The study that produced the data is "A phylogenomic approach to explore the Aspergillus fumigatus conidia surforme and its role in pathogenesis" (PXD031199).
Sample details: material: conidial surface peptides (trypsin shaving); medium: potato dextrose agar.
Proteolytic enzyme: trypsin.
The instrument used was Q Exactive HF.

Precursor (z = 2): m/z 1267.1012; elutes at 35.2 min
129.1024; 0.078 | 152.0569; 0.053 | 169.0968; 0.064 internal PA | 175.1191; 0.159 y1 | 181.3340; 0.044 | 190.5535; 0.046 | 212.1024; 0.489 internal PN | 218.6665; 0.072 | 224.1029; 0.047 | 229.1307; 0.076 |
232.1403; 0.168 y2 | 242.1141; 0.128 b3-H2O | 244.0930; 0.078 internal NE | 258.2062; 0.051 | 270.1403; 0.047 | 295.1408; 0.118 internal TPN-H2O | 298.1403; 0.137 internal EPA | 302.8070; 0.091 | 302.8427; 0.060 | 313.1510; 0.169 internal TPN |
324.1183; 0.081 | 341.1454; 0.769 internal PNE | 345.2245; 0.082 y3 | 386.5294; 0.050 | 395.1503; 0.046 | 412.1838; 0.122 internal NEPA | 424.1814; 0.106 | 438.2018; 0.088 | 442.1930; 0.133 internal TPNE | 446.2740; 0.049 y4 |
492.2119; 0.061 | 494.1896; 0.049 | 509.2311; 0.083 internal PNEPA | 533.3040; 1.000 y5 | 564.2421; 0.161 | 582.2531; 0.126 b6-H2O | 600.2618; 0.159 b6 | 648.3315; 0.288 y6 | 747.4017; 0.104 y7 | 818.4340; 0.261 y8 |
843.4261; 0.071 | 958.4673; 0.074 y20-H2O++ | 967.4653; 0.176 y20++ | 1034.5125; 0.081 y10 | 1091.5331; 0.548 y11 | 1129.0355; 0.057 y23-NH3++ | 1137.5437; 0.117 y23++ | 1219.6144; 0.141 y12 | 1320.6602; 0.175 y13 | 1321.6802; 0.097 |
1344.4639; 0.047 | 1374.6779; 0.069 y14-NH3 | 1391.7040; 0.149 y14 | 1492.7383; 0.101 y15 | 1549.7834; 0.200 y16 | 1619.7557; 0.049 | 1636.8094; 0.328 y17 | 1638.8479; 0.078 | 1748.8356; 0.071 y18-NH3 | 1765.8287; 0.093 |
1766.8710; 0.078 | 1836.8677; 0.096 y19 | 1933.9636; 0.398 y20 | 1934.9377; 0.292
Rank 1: ASTPNEPAESGTATKGSEAVDSTLGR
Estimated confidence: near certain, 99%
Alternatives: nothing close
PTMs: none
Chemical formula: C102H169N31O44
Error: -2.4 ppm
Measured neutral mass: 2532.188 Da
Residues whose order the peaks leave open: A1-T3, P4-E6, A8-E9, S17-E18